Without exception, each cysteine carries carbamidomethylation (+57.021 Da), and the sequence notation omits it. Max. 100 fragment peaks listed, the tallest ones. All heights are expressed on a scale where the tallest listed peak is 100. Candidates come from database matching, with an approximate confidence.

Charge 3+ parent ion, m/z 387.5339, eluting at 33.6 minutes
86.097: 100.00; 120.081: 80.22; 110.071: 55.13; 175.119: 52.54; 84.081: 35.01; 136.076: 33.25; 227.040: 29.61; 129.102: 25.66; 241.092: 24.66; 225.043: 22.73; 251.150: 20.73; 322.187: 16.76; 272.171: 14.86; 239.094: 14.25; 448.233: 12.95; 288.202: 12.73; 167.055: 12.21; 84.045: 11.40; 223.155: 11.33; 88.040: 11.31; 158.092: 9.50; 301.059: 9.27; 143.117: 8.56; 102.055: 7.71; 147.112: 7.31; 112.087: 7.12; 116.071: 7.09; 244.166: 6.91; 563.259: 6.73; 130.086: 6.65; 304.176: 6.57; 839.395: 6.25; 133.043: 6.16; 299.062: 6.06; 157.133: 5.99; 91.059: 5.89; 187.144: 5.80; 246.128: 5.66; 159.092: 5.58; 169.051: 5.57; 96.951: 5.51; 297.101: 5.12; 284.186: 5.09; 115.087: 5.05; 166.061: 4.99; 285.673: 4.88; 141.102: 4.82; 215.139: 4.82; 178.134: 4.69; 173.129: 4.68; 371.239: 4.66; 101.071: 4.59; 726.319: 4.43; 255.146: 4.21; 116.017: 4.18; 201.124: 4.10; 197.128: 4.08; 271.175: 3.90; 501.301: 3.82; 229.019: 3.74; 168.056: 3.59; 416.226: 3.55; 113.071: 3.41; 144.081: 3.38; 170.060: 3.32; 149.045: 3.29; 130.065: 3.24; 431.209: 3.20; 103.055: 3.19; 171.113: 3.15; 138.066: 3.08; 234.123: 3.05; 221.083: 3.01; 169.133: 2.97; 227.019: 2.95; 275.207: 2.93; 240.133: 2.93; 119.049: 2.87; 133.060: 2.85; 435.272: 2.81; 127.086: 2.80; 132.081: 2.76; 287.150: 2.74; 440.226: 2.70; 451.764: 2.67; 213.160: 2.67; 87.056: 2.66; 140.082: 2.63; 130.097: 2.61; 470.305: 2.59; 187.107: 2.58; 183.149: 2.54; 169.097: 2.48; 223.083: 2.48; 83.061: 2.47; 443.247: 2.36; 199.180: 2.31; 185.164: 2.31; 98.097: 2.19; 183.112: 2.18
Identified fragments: 175.119 = y1 +R; 288.202 = y2 +L; 448.233 = y3 +C; 563.259 = y4 +D; 726.319 = y5 +Y; 322.187 = b3 +ALH; 435.272 = b4 +L; 158.092 = y1-NH3; 271.175 = y2-NH3; 431.209 = y3-NH3; 304.176 = b3-H2O; 157.133 = a2; 86.097 = imm(L/I); 88.040 = imm(D); 110.071 = imm(H); 112.087 = imm(R-NH3); 133.043 = imm(C(cam)); 136.076 = imm(Y)
Interpretation: ALHLYDCLR 0.99
Mods: only the fixed ones
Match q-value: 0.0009

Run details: Digestion enzyme: trypsin. The fragments were produced by HCD.